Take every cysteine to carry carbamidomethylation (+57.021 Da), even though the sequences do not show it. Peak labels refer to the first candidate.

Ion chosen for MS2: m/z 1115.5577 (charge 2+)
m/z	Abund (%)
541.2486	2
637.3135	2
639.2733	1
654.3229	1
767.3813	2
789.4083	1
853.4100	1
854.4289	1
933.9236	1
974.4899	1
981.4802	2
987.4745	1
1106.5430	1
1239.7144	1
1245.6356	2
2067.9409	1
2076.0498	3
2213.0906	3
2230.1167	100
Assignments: 654.3229 [y5]; 853.4100 [y7 +AQ]; 981.4802 [y8 +Q]; 1106.5430 [prec-H2O(2+)]; 2230.1167 [prec]
Likeliest peptide: KLHEEEIQELQAQIQEQH, probability 0.60; or anything else, probability 0.40

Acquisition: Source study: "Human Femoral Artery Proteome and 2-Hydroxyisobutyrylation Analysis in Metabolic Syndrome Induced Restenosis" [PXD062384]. Organism(s): Homo sapiens. The protein sample was treated with trypsin for digestion. Measured on timsTOF Pro. The peak lists were processed by MaxQuant, which moves fragments of known charge to their 1+ m/z.